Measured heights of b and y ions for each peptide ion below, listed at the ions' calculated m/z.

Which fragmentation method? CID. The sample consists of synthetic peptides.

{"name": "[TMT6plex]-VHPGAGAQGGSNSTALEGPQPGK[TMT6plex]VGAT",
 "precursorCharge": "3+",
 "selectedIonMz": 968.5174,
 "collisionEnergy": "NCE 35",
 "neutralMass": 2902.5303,
 "mz": [329.239, 429.766, 466.298, 493.795, 502.777, 542.322, 563.350, 570.832, 620.372, 635.354, 675.342, 691.409, 691.896, 704.450, 725.865, 727.414, 748.430, 761.472, 777.938, 817.926, 819.467, 821.454, 858.525, 878.476, 882.447, 910.958, 921.992, 947.526, 950.502, 979.013, 1023.514, 1043.042, 1061.569, 1072.040, 1078.561, 1083.636, 1100.551, 1107.072, 1140.657, 1142.590, 1148.601, 1171.101, 1219.627, 1262.644, 1269.700, 1288.157, 1328.714, 1349.676, 1357.225, 1382.784, 1453.821, 1521.761, 1634.845, 1763.887, 1820.909],
 "intensity": [2, 4, 4, 2, 2, 6, 2, 8, 2, 4, 8, 2, 6, 4, 10, 6, 4, 18, 6, 24, 6, 22, 49, 6, 43, 33, 20, 57, 100, 2, 16, 4, 6, 8, 8, 24, 6, 4, 59, 4, 6, 4, 10, 4, 24, 2, 18, 4, 2, 14, 8, 4, 4, 4, 2],
 "ion": ["b1", "y7++", "b2", "y8++", "b9++", "y9++", "b3", "y10++", "b4", "y11++", "b13++", "b5", "y12++", "y5", "b14++", "y13++", "b6", "y6", "y14++", "b16++", "b7", "y15++", "y7", "y16++", "b17++", "b18++", "y17++", "b8", "y18++", "y19++", "b20++", "y20++", "b10", "b21++", "y21++", "y9", "b22++", "y22++", "y10", "y23++", "b11", "y24++", "y25++", "b12", "y11", "y26++", "b24++", "b13", "b25++", "y12", "y13", "b15", "b16", "b17", "b18"]}

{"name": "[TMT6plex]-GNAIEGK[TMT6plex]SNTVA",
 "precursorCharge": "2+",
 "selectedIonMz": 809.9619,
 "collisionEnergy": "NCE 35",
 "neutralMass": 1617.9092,
 "mz": [287.192, 401.235, 472.272, 564.843, 585.356, 608.359, 665.380, 666.870, 714.398, 715.904, 765.438, 771.420, 848.504, 905.525, 1034.568, 1128.678, 1147.652, 1218.689, 1332.732],
 "intensity": [2, 8, 15, 17, 17, 6, 37, 7, 32, 64, 100, 3, 2, 33, 19, 2, 7, 7, 2],
 "ion": ["b1", "b2", "b3", "b7++", "b4", "b8++", "b9++", "y11++", "b5", "b10++", "b11++", "b6", "y6", "y7", "y8", "b7", "y9", "y10", "y11"]}

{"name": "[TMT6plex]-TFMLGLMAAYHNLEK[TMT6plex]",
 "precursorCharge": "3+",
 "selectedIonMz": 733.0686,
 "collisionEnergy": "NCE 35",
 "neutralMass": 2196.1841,
 "mz": [331.218, 376.276, 435.256, 478.286, 505.318, 516.787, 552.306, 587.825, 609.327, 618.402, 653.345, 709.887, 722.411, 738.398, 779.432, 790.402, 794.940, 846.944, 860.460, 869.504, 892.516, 911.465, 933.994, 1023.557, 1032.568, 1094.594, 1103.605, 1165.631, 1174.642, 1328.694],
 "intensity": [9, 91, 49, 6, 74, 14, 6, 11, 17, 86, 11, 14, 14, 3, 46, 100, 6, 54, 6, 83, 86, 46, 11, 69, 26, 29, 14, 51, 6, 37],
 "ion": ["b1", "y1", "y5++", "b2", "y2", "y6++", "y7++", "y8++", "b3", "y3", "y9++", "y10++", "b4", "y11++", "b5", "b12++", "y12++", "b13++", "y13++", "y5", "b6", "b14++", "y14++", "b7", "y6", "b8", "y7", "b9", "y8", "b10"]}

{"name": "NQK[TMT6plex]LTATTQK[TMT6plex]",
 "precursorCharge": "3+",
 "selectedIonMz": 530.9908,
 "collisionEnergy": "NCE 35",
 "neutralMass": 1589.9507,
 "mz": [188.642, 243.109, 252.671, 300.687, 303.195, 353.718, 357.229, 376.276, 389.237, 407.753, 439.761, 443.271, 493.795, 496.303, 504.334, 544.319, 600.367, 605.382, 608.348, 674.932, 706.430, 713.451, 738.961, 777.467, 814.498, 878.514, 885.536, 986.583, 991.599],
 "intensity": [1, 9, 4, 34, 4, 4, 17, 66, 5, 30, 6, 29, 40, 16, 100, 26, 15, 42, 33, 20, 50, 9, 3, 28, 9, 14, 8, 2, 2],
 "ion": ["y1++", "b2", "y2++", "b3++", "y3++", "y4++", "b4++", "y1", "y5++", "b5++", "y6++", "b6++", "b7++", "y7++", "y2", "b8++", "b3", "y3", "b9++", "y8++", "y4", "b4", "y9++", "y5", "b5", "y6", "b6", "b7", "y7"]}

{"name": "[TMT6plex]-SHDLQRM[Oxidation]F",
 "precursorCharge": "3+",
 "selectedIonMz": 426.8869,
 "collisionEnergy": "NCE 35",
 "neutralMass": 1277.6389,
 "mz": [166.086, 227.634, 285.148, 313.122, 317.202, 341.690, 355.686, 405.719, 413.200, 454.261, 469.223, 483.770, 557.287, 569.288, 597.281, 710.365, 825.392],
 "intensity": [2, 8, 29, 2, 2, 12, 2, 100, 2, 7, 4, 2, 4, 6, 12, 4, 2],
 "ion": ["y1", "b2++", "b3++", "y2", "b1", "b4++", "y5++", "b5++", "y6++", "b2", "y3", "b6++", "b7++", "b3", "y4", "y5", "y6"]}

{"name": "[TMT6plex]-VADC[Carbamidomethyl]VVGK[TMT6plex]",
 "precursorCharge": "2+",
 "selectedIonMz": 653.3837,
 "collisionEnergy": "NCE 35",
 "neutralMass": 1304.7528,
 "mz": [329.239, 376.276, 400.276, 433.297, 489.268, 515.303, 532.366, 631.434, 675.333, 774.402, 791.465, 873.470, 906.492, 930.492, 977.529],
 "intensity": [21, 33, 32, 37, 8, 100, 25, 43, 15, 29, 79, 20, 20, 15, 42],
 "ion": ["b1", "y1", "b2", "y2", "y7++", "b3", "y3", "y4", "b4", "b5", "y5", "b6", "y6", "b7", "y7"]}

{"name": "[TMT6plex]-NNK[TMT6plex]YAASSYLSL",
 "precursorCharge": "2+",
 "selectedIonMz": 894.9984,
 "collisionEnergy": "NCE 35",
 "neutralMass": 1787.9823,
 "mz": [344.213, 458.256, 560.829, 604.345, 647.861, 729.393, 740.383, 785.935, 811.420, 815.514, 829.451, 978.577, 1049.614, 1120.651, 1207.684, 1294.716, 1331.741, 1445.784, 1457.779],
 "intensity": [1, 1, 11, 14, 39, 63, 1, 100, 2, 14, 76, 7, 7, 8, 3, 3, 1, 1, 2],
 "ion": ["b1", "b2", "b6++", "b7++", "b8++", "b9++", "y7", "b10++", "y8", "b3", "b11++", "b4", "b5", "b6", "b7", "b8", "y10", "y11", "b9"]}

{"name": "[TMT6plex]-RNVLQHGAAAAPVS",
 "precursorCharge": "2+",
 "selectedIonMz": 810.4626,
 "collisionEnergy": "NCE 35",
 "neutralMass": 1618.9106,
 "mz": [302.171, 373.208, 386.271, 500.314, 517.806, 553.325, 588.844, 599.383, 624.362, 643.341, 659.881, 708.407, 712.467, 757.941, 780.400, 840.525, 977.584, 1021.543, 1034.606, 1105.643, 1176.680, 1247.717, 1318.754],
 "intensity": [5, 2, 1, 1, 7, 17, 38, 2, 67, 3, 100, 16, 6, 40, 7, 11, 9, 1, 2, 3, 3, 6, 18],
 "ion": ["y3", "y4", "b1", "b2", "b7++", "b8++", "b9++", "b3", "b10++", "y8", "b11++", "b12++", "b4", "b13++", "y9", "b5", "b6", "y11", "b7", "b8", "b9", "b10", "b11"]}

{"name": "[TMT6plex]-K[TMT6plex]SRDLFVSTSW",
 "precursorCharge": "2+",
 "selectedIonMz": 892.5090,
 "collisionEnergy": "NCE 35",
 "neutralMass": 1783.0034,
 "mz": [292.129, 480.209, 529.840, 579.277, 587.428, 599.299, 603.374, 652.908, 674.460, 696.424, 726.346, 746.948, 790.464, 830.561, 839.430, 945.588, 954.457, 1058.672, 1110.558, 1197.590, 1205.741, 1304.809, 1391.841, 1492.889, 1579.921],
 "intensity": [8, 4, 12, 6, 25, 4, 45, 70, 15, 48, 14, 66, 92, 22, 25, 100, 3, 9, 6, 26, 17, 24, 5, 4, 1],
 "ion": ["y2", "y4", "b5++", "y5", "b1", "y10++", "b6++", "b7++", "b2", "b8++", "y6", "b9++", "b10++", "b3", "y7", "b4", "y8", "b5", "y9", "y10", "b6", "b7", "b8", "b9", "b10"]}

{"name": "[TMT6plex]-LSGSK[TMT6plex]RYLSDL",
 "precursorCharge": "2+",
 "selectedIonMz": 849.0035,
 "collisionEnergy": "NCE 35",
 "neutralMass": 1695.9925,
 "mz": [343.254, 544.353, 625.885, 682.427, 725.943, 783.456, 1354.753],
 "intensity": [2, 2, 1, 4, 4, 100, 2],
 "ion": ["b1", "b6++", "b7++", "b8++", "b9++", "b10++", "y10"]}

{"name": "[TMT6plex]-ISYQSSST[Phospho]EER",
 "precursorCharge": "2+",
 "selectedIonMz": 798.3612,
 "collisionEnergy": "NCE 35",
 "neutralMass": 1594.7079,
 "mz": [304.162, 343.254, 351.129, 430.286, 433.204, 438.161, 502.190, 583.722, 593.350, 614.218, 627.238, 701.250, 721.408, 788.282, 808.440, 875.314, 895.472, 982.504, 1003.373, 1163.518, 1166.436, 1253.468, 1292.561, 1421.604],
 "intensity": [68, 36, 2, 23, 80, 5, 6, 9, 28, 32, 10, 26, 53, 100, 19, 20, 32, 20, 6, 5, 17, 29, 23, 20],
 "ion": ["y2", "b1", "y5++", "b2", "y3", "y7++", "y8++", "y9++", "b3", "y4", "y10++", "y5", "b4", "y6", "b5", "y7", "b6", "b7", "y8", "b8", "y9", "y10", "b9", "b10"]}

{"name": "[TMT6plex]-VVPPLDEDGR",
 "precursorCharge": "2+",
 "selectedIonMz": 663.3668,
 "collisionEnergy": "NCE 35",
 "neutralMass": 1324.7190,
 "mz": [232.140, 329.239, 347.167, 401.190, 428.307, 449.717, 476.210, 525.360, 591.237, 704.321, 735.497, 801.374, 850.524, 898.427, 979.566, 997.495, 1094.593, 1151.615],
 "intensity": [39, 46, 8, 1, 68, 1, 35, 1, 2, 1, 6, 6, 40, 100, 12, 36, 59, 3],
 "ion": ["y2", "b1", "y3", "y7++", "b2", "y8++", "y4", "b3", "y5", "y6", "b5", "y7", "b6", "y8", "b7", "y9", "b8", "b9"]}